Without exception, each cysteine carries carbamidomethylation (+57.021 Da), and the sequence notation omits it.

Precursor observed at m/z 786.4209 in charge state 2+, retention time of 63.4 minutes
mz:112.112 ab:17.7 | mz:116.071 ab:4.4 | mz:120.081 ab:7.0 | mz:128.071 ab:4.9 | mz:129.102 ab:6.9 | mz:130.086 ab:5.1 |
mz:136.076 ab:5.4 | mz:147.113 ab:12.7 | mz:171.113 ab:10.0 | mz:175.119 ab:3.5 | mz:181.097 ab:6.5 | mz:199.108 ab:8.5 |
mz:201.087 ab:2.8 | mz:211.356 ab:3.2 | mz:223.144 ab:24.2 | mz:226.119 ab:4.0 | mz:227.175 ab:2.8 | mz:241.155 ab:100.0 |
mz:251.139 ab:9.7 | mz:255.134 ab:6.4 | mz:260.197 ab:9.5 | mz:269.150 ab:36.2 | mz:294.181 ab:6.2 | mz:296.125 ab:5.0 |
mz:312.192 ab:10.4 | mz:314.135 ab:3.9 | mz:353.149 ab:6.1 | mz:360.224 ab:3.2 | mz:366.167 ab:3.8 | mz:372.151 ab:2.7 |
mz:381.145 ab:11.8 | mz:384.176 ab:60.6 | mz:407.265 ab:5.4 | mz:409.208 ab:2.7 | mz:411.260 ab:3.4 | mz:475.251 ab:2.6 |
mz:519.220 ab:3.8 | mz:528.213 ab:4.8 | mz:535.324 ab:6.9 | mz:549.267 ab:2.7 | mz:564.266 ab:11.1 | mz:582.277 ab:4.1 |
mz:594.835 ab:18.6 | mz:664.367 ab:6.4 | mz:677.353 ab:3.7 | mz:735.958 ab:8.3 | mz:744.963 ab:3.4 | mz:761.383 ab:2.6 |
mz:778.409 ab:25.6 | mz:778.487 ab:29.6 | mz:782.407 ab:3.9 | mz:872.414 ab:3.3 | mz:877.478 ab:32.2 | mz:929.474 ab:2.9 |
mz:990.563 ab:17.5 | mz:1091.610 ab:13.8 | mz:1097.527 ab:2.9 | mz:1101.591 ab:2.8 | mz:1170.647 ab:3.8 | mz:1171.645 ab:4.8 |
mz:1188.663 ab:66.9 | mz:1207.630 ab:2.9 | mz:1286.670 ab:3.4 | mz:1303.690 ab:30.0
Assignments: 147.113 (y1 +K), 260.197 (y2 +L), 407.265 (y3 +F), 535.324 (y4 +Q), 664.367 (y5 +E), 778.409 (y6 +N), 877.478 (y7 +V), 990.563 (y8 +L), 1091.610 (y9 +T), 1188.663 (y10 +P), 594.835 (y10^2), 1303.690 (y11 +D), 269.150 (b2 +[+26.0157]-EL), 384.176 (b3 +D), 582.277 (b5 +PT), 129.102 (y1-H2O), 130.086 (y1-NH3), 761.383 (y6-NH3), 1170.647 (y10-H2O), 1171.645 (y10-NH3), 1286.670 (y11-NH3), 251.139 (b2-H2O), 366.167 (b3-H2O), 564.266 (b5-H2O), 677.353 (b6-H2O), 128.071 (a1), 241.155 (a2), 171.113 (int(PT-CO)), 181.097 (int(PT-H2O)), 199.108 (int(PT)), 294.181 (int(PTL-H2O)), 296.125 (int(DPT-H2O)), 312.192 (int(PTL)), 314.135 (int(DPT)), 372.151 (int(NEQ)), 411.260 (int(PTLV)), 519.220 (int(NEQF)), 120.081 (F immonium)
Proposed sequence: [+26.0157]-ELDPTLVNEQFLK (85%)
Modified residues: an acetaldehyde adduct on the N-terminus; Calculated mass: 1570.8243 Da; Precursor error: +1.9 ppm; Matched intensity: 77%; Bonds covered: 11 of 12; From protein: Slr0552 protein (slr0552, Q55514); Protein's organism: Synechocystis sp.; Measured neutral mass: 1570.827 Da; Order not shown by the fragments: E1-L2

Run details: Species: Synechocystis sp. PCC 6803 substr. GT-I. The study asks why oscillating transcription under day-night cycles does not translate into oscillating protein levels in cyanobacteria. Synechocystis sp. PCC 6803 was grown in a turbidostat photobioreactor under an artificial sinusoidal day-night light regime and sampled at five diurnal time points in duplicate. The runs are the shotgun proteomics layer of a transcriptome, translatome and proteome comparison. The sample: strain: PCC 6803 substrain GT-I; material: cells; medium: BG-11; setting: turbidostat photobioreactor, artificial day-night light regime, 7% CO2. The digestion used trypsin. Which instrument and fragmentation? Q Exactive HF and HCD.